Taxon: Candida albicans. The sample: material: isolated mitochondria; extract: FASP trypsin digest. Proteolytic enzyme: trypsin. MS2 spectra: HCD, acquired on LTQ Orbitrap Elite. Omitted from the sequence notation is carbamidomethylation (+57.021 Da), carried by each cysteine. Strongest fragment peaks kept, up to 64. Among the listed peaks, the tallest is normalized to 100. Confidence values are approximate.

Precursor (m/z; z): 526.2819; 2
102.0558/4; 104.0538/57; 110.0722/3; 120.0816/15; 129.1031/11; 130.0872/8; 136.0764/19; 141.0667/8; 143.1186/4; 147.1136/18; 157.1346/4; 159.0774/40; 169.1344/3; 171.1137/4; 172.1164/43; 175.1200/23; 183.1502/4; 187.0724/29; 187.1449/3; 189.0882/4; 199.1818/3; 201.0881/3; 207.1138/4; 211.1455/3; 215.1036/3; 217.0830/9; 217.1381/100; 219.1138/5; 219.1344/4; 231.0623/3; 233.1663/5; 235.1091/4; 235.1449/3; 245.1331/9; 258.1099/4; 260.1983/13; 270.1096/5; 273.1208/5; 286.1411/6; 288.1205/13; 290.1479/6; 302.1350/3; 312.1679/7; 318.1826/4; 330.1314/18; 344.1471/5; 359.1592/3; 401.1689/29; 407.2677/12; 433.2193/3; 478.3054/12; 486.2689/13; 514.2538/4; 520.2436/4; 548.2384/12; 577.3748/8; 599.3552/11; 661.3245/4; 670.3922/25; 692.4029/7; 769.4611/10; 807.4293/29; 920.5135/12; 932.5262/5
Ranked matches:
1. MLDDVAFIK 0.99
Intensity explained: 50%
Source protein: Sphingolipid C9-methyltransferase (MTS1, Q5APD4)
Taxon: Candida albicans
Measured neutral mass: 1050.549 Da
Matched peaks: 217.14: a2 | 104.05: immonium M | 807.43: y7 | 401.17: DDVA internal | 330.13: DDV internal | 147.11: y1 | 120.08: immonium F | 260.20: y2 | 407.27: y3 | 478.31: y4 | 920.51: y8 | 129.10: y1-H2O | 245.13: b2 | 577.37: y5 | 130.09: y1-NH3 | 692.40: y6 | 286.14: DVA internal | 344.15: LDD internal | 318.18: VAF internal